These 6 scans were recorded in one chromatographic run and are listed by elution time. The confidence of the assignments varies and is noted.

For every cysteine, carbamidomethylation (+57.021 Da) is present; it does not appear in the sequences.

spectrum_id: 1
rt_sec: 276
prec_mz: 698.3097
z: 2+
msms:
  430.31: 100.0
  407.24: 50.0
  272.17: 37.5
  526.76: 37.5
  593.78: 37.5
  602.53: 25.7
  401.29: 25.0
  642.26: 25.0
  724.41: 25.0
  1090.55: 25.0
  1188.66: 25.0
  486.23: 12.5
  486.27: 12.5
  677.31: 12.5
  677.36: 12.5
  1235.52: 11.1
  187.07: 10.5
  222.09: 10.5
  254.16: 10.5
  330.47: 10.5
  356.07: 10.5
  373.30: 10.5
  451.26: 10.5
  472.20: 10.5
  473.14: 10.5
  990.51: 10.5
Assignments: none
Leading candidate: unidentified

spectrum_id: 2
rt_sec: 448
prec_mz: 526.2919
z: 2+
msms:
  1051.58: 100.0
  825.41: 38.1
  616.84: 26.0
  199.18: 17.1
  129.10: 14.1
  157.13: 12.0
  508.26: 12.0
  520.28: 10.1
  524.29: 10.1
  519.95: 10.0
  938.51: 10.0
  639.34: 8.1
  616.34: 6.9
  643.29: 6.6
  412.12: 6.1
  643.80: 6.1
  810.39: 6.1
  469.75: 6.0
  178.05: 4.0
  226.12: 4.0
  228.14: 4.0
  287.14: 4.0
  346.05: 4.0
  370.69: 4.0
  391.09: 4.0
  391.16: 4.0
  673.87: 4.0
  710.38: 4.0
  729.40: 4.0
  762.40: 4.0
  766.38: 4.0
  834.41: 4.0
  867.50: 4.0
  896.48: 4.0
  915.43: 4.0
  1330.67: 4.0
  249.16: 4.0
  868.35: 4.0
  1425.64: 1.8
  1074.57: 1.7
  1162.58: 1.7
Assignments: 639.34 (y6) | 710.38 (y7 +A) | 825.41 (y8 +D) | 938.51 (y9 +L) | 469.75 (y9^2) | 129.10 (y1-H2O) | 199.18 (a2) | 1051.58 (p)
Leading candidate: LLDAGYSGKK, more likely than not, 80%

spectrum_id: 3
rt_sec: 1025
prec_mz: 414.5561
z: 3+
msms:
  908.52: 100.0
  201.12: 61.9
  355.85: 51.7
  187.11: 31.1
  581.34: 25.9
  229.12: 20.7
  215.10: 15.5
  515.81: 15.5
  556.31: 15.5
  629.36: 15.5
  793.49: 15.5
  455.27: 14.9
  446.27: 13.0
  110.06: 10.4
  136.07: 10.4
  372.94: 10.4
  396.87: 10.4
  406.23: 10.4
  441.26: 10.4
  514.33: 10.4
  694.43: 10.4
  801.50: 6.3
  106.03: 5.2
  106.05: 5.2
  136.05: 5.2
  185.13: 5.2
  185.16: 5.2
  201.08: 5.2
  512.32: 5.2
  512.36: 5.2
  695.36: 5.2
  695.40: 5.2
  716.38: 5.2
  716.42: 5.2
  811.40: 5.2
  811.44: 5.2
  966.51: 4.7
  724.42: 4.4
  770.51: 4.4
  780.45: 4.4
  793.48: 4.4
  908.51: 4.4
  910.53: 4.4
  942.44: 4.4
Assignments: none
Leading candidate: unknown

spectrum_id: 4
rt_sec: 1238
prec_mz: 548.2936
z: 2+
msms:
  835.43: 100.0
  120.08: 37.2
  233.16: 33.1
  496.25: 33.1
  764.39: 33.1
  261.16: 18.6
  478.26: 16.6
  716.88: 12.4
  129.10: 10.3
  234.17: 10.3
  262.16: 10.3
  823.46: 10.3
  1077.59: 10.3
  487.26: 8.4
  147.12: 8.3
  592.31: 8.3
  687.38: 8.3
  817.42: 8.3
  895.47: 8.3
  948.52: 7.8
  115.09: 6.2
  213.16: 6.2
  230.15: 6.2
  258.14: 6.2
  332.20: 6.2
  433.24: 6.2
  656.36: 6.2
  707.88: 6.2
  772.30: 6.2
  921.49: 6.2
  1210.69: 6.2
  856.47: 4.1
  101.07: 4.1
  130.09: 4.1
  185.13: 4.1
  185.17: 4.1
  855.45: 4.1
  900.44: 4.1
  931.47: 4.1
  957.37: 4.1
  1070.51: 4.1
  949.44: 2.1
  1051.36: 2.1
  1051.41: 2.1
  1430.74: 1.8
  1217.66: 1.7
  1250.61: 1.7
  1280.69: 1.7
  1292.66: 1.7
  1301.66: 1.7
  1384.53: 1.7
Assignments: 147.12 (y1 +K) | 592.31 (y5) | 764.39 (y7 +TA) | 835.43 (y8 +A) | 948.52 (y9 +L) | 261.16 (b2 +FL) | 332.20 (b3 +A) | 433.24 (b4 +T) | 129.10 (y1-H2O) | 230.15 (y2-H2O) | 817.42 (y8-H2O) | 931.47 (b9-H2O) | 233.16 (a2) | 120.08 (immonium F)
Leading candidate: FLATAWASTK, highly likely, 90%
Precursor mass error: -3.1 ppm
Share of listed intensity explained: 55%

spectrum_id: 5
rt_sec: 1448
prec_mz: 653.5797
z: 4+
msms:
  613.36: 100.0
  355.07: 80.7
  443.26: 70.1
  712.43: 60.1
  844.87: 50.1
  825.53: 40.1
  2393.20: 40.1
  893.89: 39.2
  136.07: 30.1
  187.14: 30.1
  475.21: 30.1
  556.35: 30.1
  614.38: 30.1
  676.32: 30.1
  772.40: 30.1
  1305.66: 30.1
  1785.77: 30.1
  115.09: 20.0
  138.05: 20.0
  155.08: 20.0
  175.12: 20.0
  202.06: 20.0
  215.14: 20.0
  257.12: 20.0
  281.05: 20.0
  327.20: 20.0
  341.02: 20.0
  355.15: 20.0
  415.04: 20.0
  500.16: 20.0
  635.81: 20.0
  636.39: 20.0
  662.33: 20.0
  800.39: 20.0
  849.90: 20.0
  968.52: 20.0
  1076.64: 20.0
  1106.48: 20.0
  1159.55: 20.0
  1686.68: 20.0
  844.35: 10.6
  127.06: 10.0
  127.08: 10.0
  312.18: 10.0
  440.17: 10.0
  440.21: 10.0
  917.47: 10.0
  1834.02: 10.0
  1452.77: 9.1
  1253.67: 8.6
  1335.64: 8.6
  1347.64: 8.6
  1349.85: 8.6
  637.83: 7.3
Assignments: none
Leading candidate: unassigned

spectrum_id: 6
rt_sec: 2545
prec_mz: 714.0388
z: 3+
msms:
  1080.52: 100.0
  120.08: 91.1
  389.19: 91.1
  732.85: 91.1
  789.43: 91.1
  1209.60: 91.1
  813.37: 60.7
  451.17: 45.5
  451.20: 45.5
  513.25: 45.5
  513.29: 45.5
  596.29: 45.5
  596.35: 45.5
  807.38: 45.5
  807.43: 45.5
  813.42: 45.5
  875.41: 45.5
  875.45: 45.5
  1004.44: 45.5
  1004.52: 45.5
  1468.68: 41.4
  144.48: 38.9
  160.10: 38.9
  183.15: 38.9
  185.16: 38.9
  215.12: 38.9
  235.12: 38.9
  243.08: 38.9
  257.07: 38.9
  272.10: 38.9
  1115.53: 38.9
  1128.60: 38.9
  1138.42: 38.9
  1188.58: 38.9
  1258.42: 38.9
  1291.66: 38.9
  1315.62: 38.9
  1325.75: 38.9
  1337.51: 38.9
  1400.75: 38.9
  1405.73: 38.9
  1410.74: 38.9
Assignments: none
Leading candidate: unidentified

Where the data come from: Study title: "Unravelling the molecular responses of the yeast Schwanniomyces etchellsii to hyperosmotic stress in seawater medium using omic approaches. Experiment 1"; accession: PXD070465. Recorded for this sample: organism: Schwanniomyces etchellsii; strain: CECT 11406; material: yeast cells. The digesting enzyme was trypsin. The instrument used was TripleTOF 6600+.